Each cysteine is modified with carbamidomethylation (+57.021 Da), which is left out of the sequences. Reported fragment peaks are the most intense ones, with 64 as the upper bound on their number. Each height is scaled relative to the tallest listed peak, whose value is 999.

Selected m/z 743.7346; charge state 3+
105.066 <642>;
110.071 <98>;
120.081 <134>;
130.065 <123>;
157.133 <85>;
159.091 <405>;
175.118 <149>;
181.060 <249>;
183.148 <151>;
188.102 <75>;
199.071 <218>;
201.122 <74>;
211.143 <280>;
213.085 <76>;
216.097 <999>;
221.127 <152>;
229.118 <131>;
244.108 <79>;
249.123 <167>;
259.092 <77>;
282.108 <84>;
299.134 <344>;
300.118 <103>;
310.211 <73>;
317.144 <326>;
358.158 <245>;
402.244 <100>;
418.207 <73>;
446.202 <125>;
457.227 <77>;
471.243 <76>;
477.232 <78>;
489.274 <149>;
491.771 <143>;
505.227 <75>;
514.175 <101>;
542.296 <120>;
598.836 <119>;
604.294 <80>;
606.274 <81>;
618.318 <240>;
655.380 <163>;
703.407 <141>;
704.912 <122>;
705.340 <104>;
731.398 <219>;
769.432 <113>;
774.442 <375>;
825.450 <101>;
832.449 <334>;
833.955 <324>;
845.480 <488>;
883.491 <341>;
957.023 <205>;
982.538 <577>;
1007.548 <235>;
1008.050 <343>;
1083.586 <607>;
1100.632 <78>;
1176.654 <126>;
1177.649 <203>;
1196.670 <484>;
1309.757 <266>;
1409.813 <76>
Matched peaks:
175.118,y1
402.244,y3
703.407,y6
774.442,y7
845.480,y8
982.538,y9
491.771,y9 2+
1083.586,y10
542.296,y10 2+
1196.670,y11
598.836,y11 2+
1309.757,y12
655.380,y12 2+
704.912,y13 2+
769.432,y14 2+
833.955,y15 2+
883.491,y16 2+
957.023,y17 2+
1007.548,y18 2+
216.097,b2
317.144,b3
825.450,y15-NH3 2+
199.071,b2-NH3
299.134,b3-H2O
300.118,b3-NH3
446.202,b4-H2O
188.102,a2
201.122,int. VE-CO
221.127,int. TF-CO
229.118,int. VE
249.123,int. TF
259.092,int. EE
358.158,int. VEE
457.227,int. VEEV
471.243,int. EEVI
477.232,int. TFVE
505.227,int. FVEE
110.071,immonium H
120.081,immonium F
1008.050,y18 2+ M+1
Candidate sequences:
1. SQTFVEEVILTHAASTIINR: 0.99
PTMs: none | Chemical formula: C98H161N27O32 | Calculated monoisotopic mass: 2228.1801 Da | Intensity explained: 69% | Bond coverage: 15 of 19 | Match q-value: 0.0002 | Protein match: F-actin-uncapping protein LRRC16A-like isoform X1 (LOC116297813, A0A6P8I388) | Protein positions: 820-839 | Precursor neutral mass: 2228.182 Da | Specificity: one end was not made by the enzyme

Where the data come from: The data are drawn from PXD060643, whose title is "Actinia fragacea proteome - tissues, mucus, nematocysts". The specimen is from Actinia fragacea. Sample conditions: extract: SDT buffer protein extract, trypsin digest. Enzymatic digestion was performed using trypsin. What were the spectra measured on? Q Exactive HF.